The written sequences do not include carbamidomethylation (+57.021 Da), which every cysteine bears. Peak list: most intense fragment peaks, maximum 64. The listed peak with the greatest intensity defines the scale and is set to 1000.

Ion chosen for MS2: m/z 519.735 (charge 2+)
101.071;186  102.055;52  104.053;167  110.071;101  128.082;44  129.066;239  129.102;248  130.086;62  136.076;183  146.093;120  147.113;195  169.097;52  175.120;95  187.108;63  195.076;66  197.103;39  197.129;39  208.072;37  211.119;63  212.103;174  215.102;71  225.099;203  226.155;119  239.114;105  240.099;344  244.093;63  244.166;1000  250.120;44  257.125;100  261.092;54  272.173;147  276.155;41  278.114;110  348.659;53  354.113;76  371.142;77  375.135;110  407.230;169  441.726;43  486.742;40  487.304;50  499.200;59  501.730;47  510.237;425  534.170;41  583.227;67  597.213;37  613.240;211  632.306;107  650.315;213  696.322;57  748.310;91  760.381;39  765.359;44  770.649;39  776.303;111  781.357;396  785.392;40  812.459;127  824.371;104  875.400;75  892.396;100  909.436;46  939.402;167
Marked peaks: 147.11 y1 +K, 244.17 y2 +P, 407.23 y3 +Y, 650.32 y5 +EN, 781.36 y6 +M, 257.13 b2 +QQ, 129.10 y1-H2O, 130.09 y1-NH3, 226.16 y2-H2O, 632.31 y5-H2O, 892.40 y7-NH3, 239.11 b2-H2O, 240.10 b2-NH3, 371.14 b3-NH3, 499.20 b4-H2O, 613.24 b5-H2O, 776.30 b6-H2O, 101.07 a1, 510.24 precursor-H2O++, 244.09 EN internal, 250.12 NY-CO internal, 261.09 ME internal, 278.11 NY internal, 375.14 MEN internal, 102.06 immonium E, 104.05 immonium M, 136.08 immonium Y
Call: QQMENYPK via the M+1 peak
P(correct): 0.90
Next best: n/a
Modified residues: none
Theoretical neutral mass: 1036.4648 Da
Intensity explained: 63%
Cleavages seen: 5 of 7
From protein: CD63 antigen (CD63, P08962)
Residues: 121-128
Protein's organism: Homo sapiens
Precursor neutral mass: 1037.455 Da (M+1 peak)

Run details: The sample is from Homo sapiens. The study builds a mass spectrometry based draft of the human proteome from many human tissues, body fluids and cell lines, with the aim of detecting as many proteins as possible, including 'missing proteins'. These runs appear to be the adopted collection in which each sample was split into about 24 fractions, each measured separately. Proteins were proteolysed with trypsin. MS2 fragmentation method: HCD.